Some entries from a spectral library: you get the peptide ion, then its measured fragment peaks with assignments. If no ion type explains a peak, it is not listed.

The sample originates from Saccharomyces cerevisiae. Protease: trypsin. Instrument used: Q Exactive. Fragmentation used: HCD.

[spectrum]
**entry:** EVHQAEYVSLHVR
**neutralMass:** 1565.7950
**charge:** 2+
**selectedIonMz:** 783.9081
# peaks
110.071;49 [immonium H]
175.118;18 [y1]
266.124;20 [int(HQ)]
348.166;16 [b3-18]
366.175;27 [b3]
494.233;21 [b4]
611.353;15 [y5]
669.846;61 [y11^2]
873.488;17 [y7]
1002.540;47 [y8]
1073.568;100 [y9]
1201.627;47 [y10]
ID confidence: 0.99

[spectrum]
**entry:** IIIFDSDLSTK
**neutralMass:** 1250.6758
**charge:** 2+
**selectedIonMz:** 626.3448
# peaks
120.081;8 [immonium F]
129.102;2 [y1-18]
199.180;100 [a2]
227.175;54 [b2]
233.164;9 [int(IF-28)]
248.160;3 [y2]
261.159;6 [int(IF)]
316.149;2 [int(SDL)]
335.192;11 [y3]
376.186;2 [int(IFD)]
448.274;12 [y4]
465.161;2 [int(FDSD)]
563.309;3 [y5]
650.331;14 [y6]
765.361;22 [y7]
912.431;38 [y8]
1025.514;49 [y9]
ID confidence: 0.99

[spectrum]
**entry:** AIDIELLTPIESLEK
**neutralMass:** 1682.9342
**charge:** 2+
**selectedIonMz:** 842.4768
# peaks
157.133;26 [a2]
185.128;27 [b2]
229.118;43 [int(ID)]
300.155;87 [b3]
542.278;32 [b5]
605.308;38 [y5]
815.449;84 [y7]
916.497;100 [y8]
1029.572;29 [y9]
ID confidence: 0.99

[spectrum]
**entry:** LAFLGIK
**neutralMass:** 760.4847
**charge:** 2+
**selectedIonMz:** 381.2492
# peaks
84.081;4 [immonium K-17]
86.097;100 [immonium L/I]
120.081;9 [immonium F]
129.102;3 [y1-18]
147.113;10 [y1]
157.133;28 [a2]
185.128;11 [b2]
260.196;4 [y2]
317.218;11 [y3]
318.181;3 [int(FLG)]
389.217;4 [int(AFLG)]
430.302;4 [y4]
577.370;21 [y5]
648.408;10 [y6]
ID confidence: 0.99

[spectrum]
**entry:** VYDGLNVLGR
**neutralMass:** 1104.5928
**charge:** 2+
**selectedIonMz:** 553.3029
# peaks
86.097;100 [immonium L/I]
136.075;63 [immonium Y]
143.117;4 [int(GL-28)]
171.112;4 [int(GL)]
175.118;3 [y1]
232.140;9 [y2]
235.143;65 [a2]
263.138;12 [b2]
270.182;2 [int(VLG)]
345.223;8 [y3]
444.290;8 [y4]
558.332;18 [y5]
671.417;4 [y6]
728.437;30 [y7]
843.464;62 [y8]
1006.535;14 [y9]
ID confidence: 0.99